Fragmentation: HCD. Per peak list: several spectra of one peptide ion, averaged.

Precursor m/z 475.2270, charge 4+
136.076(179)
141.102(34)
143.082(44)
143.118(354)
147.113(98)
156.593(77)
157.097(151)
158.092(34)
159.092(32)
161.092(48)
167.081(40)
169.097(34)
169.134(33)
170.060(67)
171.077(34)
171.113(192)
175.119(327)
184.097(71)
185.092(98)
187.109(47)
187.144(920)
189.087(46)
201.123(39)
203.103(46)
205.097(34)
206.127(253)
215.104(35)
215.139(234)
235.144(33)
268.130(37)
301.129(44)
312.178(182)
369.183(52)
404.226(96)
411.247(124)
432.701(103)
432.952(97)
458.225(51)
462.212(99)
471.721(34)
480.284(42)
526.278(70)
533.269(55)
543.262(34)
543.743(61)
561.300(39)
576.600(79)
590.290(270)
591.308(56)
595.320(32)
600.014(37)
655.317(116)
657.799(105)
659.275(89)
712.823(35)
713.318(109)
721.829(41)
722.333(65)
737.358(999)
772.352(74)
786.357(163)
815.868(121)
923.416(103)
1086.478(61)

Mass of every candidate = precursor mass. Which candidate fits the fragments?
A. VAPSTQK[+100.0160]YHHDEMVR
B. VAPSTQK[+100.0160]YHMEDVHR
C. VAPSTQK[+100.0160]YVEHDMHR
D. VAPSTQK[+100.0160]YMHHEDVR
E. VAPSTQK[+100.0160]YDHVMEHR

B, VAPSTQK[+100.0160]YHMEDVHR.

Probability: 0.99
Assigned peaks: a2 (143.12) | y1 (175.12) | y3^2 (206.13) | b2 (171.11) | y2 (312.18) | Imm-Y (136.08) | y6 (786.36) | int PS-CO (157.10) | y3 (411.25) | y12^2 (815.87) | y5 (655.32) | y10-NH3^2 (713.32) | y9^2 (657.80) | y7 (923.42) | y13^4 (432.70) | y7^2 (462.21) | int PS (185.09) | y13^4 13C (432.95) | y13^3 (576.60) | y2^2 (156.59) | y11^2 (772.35) | y4 (526.28) | y10^2 13C (722.33) | y8^2 (543.74) | y8 (1086.48) | int TQK[+100.0160] (458.23) | int ST-CO (161.09) | int DV-CO (187.11) | int ST (189.09) | int YH (301.13) | y10^2 (721.83) | int PS-H2O (167.08) | y10-H2O^2 (712.82) | int DV (215.10) | int AP-CO (141.10) | int ST-H2O (171.08) | int AP (169.10) | y1-NH3 (158.09)